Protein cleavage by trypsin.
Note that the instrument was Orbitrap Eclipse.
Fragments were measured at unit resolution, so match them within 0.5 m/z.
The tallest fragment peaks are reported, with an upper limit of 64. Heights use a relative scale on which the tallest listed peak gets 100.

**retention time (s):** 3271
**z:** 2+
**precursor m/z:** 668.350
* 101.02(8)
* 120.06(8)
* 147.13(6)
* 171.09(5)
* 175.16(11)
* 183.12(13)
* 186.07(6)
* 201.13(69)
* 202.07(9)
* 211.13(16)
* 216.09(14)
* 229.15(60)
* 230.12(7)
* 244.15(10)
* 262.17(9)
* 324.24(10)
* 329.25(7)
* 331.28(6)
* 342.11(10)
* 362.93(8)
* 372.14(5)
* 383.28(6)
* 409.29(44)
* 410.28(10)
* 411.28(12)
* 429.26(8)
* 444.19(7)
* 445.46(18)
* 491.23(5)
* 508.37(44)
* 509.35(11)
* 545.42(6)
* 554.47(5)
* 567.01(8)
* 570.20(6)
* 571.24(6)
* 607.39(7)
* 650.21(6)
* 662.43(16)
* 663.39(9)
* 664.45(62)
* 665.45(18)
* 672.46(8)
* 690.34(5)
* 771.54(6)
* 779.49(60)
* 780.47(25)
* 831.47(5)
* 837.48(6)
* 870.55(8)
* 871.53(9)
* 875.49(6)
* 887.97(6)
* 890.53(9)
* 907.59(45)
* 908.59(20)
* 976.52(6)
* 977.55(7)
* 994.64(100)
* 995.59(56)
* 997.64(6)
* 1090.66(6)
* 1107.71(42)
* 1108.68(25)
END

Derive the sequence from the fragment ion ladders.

The precursor has m/z 668.350 and charge 2+, which gives a neutral mass of 1334.685 Da.

Beginning at water plus a proton (19.018), read the y ions from the C-terminus:
y1 175.16: +156.14 = R
y2 262.17: +87.01 = S
y3 409.29: +147.12 = F
y4 508.37: +99.08 = V
y5 607.39: +99.02 = V
y6 664.45: +57.06 = G
y7 779.49: +115.04 = D
y8 907.59: +128.10 = K/Q
y9 994.64: +87.05 = S
y10 1107.71: +113.07 = L/I
MH+ - last y ion: 227.98 = a gap, perhaps D + L/I, or E + V, or M + P, or N + N

Reading the b ions from the N-terminus, with a proton (1.007) as the start:
b2 229.15: +228.14 = a gap, perhaps D + L/I, or E + V, or M + P, or N + N
b4 429.26: +200.11 = a gap, perhaps A + E, or L/I + S, or T + V
b6 672.46: +243.20 = a gap, perhaps D + K/Q, or E + N, or G + W, or R + S

Sequence with mass gaps: {228.14}LS(K/Q)DGVVFSR. L = Leu or Ile.

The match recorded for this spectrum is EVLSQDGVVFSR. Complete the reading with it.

The gap of 228.14 is EV, calculated 228.111.
Peptide mass: 1334.683 Da (calculated).

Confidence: firm
Labelled peaks: 120.06 = immonium F, 175.16 = y1, 201.13 = a2, 211.13 = b2-H2O, 229.15 = b2, 244.15 = y2-H2O, 262.17 = y2, 324.24 = b3-H2O, 409.29 = y3, 410.28 = y3 isotope, 411.28 = b4-H2O, 429.26 = b4, 445.46 = y8-H2O^2+, 508.37 = y4, 509.35 = y4 isotope, 554.47 = y10^2+, 607.39 = y5, 664.45 = y6, 665.45 = y6 isotope, 672.46 = b6, 779.49 = y7, 780.47 = y7 isotope, 890.53 = y8-NH3, 907.59 = y8, 908.59 = y8 isotope, 976.52 = y9-H2O, 977.55 = y9-NH3, 994.64 = y9, 995.59 = y9 isotope, 1090.66 = y10-NH3, 1107.71 = y10, 1108.68 = y10 isotope